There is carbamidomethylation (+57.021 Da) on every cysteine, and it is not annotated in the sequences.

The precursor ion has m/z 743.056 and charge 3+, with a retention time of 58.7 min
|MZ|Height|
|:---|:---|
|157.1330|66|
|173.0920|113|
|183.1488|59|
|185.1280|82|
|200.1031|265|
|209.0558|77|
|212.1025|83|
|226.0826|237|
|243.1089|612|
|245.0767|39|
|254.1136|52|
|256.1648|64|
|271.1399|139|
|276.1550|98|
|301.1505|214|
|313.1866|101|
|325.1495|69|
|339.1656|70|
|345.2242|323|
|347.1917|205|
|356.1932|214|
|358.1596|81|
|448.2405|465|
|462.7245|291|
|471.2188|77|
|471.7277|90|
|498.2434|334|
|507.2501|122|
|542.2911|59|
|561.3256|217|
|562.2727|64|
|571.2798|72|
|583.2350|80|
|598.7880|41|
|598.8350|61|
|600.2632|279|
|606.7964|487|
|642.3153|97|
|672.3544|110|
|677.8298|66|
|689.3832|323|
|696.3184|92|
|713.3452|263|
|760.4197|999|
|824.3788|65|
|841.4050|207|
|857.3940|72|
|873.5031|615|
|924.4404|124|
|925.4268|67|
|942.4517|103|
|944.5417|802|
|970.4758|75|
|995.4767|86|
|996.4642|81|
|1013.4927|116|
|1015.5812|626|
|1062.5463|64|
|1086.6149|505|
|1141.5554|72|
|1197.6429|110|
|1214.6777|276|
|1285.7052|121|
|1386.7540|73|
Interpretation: NQLDELQTAQAAALAQLTAEK - firm, 99%
Theoretical neutral mass: 2226.1492 Da | Backbone bonds with an ion: 18 of 20 | Observed mass: 2226.146 Da | Order taken from the database: N1-Q2, E20-K21
Annotation: y2 276.1550 | y3 347.1917 | y4 448.2405 | y5 561.3256 | y6 689.3832 | y7 760.4197 | y8 873.5031 | y9 944.5417 | y10 1015.5812 | y11 1086.6149 | y12 1214.6777 | y13 1285.7052 | y14 1386.7540 | b2 243.1089 | b3 356.1932 | b4 471.2188 | b5 600.2632 | b6 713.3452 | b7 841.4050 | b8 942.4517 | b9 1013.4927 | b10 1141.5554 | y6-NH3 672.3544 | y12-NH3 1197.6429 | y12-H2O++ 598.8350 | b2-NH3 226.0826 | b3-NH3 339.1656 | b5-NH3 583.2350 | b6-NH3 696.3184 | b7-NH3 824.3788 | b8-H2O 924.4404 | b8-NH3 925.4268 | b9-H2O 995.4767 | b9-NH3 996.4642 | int AL-CO 157.1330 | int TA 173.0920 | int AL 185.1280 | int AQ 200.1031 | int DE 245.0767 | int AAL 256.1648 | int AQA 271.1399 | int QTA 301.1505 | int LAQ 313.1866 | int LDE 358.1596

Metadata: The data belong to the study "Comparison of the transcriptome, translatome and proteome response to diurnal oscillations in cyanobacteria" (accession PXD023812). This sample is of Synechocystis sp. PCC 6803 substr. GT-I origin. Conditions of this sample: strain: PCC 6803 substrain GT-I; material: cells; medium: BG-11; setting: turbidostat photobioreactor, artificial day-night light regime, 7% CO2. The digest was prepared with trypsin. MS instrument: Q Exactive HF | fragmentation: HCD.